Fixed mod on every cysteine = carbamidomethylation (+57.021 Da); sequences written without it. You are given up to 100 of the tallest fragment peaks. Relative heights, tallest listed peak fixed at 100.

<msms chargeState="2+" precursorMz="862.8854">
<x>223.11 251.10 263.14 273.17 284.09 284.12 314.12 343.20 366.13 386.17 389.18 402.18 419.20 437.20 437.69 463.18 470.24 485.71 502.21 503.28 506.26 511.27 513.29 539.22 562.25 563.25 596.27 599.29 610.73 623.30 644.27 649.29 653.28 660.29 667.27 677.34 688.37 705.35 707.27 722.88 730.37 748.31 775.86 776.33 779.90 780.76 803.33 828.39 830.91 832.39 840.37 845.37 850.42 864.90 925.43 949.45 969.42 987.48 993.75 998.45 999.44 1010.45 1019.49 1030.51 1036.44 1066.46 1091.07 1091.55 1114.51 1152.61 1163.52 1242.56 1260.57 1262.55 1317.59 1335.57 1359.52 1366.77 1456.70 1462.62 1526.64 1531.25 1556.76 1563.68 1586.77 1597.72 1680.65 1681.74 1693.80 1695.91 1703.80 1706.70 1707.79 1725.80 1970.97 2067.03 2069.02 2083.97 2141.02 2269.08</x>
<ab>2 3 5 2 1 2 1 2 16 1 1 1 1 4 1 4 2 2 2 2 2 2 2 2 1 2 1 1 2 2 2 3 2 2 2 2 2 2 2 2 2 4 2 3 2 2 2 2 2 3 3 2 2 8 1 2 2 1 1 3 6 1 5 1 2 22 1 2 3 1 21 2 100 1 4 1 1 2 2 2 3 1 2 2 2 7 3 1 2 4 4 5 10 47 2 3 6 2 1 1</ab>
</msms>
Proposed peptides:
#1 SYDVPPPPMEPDHPF - 99%
Mods: none; Elemental formula: C80H109N17O24S; Theoretical neutral mass: 1723.7552 Da; Explained intensity: 41%; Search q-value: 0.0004; Organism: Mus musculus; Cleavage: one end was not made by the enzyme
Fragment assignments: a2 = 223.11, b2 = 251.10, y2 = 263.14, b3 = 366.13, b5 = 562.25, int. PPMEPD = 667.27, y8 = 969.42, y9 = 1066.46, y10 = 1163.52, y11-H2O = 1242.56, y11 = 1260.57, b13 = 1462.62

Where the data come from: Sample: Mus musculus. Sample conditions: material: sperm from caudal epididymis; time: 8 weeks old; multiplexed genotypes: Tmem232 knockout and wild type. The digest was prepared with trypsin. The measurements were made on timsTOF Pro. The software merged each recognised isotope cluster into one peak at charge 1.